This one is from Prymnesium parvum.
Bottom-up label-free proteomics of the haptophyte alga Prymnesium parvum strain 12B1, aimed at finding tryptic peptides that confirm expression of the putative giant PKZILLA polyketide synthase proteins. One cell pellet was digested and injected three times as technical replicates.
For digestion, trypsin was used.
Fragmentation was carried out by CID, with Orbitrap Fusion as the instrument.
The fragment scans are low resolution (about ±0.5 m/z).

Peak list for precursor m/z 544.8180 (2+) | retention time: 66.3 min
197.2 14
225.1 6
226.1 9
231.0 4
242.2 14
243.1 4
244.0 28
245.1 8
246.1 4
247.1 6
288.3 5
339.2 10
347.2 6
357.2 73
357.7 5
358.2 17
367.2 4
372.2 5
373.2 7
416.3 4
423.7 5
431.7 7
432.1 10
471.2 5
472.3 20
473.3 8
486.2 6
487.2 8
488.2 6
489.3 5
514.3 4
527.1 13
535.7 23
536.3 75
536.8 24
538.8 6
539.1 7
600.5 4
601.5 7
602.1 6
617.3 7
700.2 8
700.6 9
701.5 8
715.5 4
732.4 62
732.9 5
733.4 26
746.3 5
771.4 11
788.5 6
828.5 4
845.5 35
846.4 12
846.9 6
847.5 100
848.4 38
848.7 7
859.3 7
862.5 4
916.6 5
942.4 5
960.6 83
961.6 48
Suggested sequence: KLFVEDLPK
ID confidence: firm
Formula: C52H85N11O14 | Calculated mass: 1087.6277 Da | Precursor error: -5.8 ppm | Matched intensity: 68% | Backbone bonds with an ion: 5 of 8 | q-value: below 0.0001 | Protein: DUF6815 domain-containing protein (AB1Y20_023403, A0AB34JDR4) | Taxon: Prymnesium parvum | Measured neutral mass: 1087.621 Da | Residues the ladder does not order: F3-E5, P8-K9
Ions assigned:
197.2 14 none
225.1 6 b2-NH3
226.1 9 y2-H2O
231.0 4 none
242.2 14 b2
243.1 4 none
244.0 28 y2
245.1 8 none
246.1 4 none
247.1 6 none
288.3 5 none
339.2 10 y3-H2O
347.2 6 none
357.2 73 y3
357.7 5 none
358.2 17 none
367.2 4 none
372.2 5 b3-NH3
373.2 7 none
416.3 4 none
423.7 5 none
431.7 7 none
432.1 10 none
471.2 5 b4-NH3
472.3 20 y4
473.3 8 y4 isotope
486.2 6 none
487.2 8 none
488.2 6 none
489.3 5 none
514.3 4 none
527.1 13 none
535.7 23 none
536.3 75 prec-H2O++
536.8 24 prec-NH3++
538.8 6 none
539.1 7 none
600.5 4 none
601.5 7 none
602.1 6 none
617.3 7 b5
700.2 8 none
700.6 9 none
701.5 8 none
715.5 4 none
732.4 62 b6
732.9 5 none
733.4 26 none
746.3 5 none
771.4 11 none
788.5 6 none
828.5 4 b7-NH3
845.5 35 b7
846.4 12 b7 isotope
846.9 6 none
847.5 100 y7
848.4 38 y7 isotope
848.7 7 none
859.3 7 none
862.5 4 none
916.6 5 none
942.4 5 none
960.6 83 y8
961.6 48 y8 isotope